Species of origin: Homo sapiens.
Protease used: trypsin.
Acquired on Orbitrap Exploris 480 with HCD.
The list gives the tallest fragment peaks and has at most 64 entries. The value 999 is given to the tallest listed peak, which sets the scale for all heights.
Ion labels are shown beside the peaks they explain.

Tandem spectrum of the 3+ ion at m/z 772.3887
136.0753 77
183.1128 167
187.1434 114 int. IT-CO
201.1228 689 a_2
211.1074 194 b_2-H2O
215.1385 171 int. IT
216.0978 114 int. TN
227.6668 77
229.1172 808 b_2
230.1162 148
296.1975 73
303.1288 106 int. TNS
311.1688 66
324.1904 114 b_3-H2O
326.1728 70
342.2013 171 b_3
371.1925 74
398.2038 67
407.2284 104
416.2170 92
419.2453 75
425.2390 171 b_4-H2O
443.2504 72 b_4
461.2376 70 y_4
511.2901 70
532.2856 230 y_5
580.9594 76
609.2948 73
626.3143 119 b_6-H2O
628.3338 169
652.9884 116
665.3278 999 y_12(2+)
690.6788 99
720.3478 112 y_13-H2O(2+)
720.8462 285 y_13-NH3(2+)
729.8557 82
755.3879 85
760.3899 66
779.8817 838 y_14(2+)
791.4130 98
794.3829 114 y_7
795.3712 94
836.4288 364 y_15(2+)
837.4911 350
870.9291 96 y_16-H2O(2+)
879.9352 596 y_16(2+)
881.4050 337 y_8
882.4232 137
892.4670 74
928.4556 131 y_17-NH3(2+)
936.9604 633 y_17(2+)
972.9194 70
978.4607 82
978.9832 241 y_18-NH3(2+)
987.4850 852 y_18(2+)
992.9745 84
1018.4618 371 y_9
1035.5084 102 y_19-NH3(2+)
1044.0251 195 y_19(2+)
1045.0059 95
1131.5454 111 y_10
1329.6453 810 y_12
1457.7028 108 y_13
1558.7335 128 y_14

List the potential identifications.
EVITNSITQPTLHSFDAAQSR (confidence 99%)

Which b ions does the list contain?
b2, b3 and b4.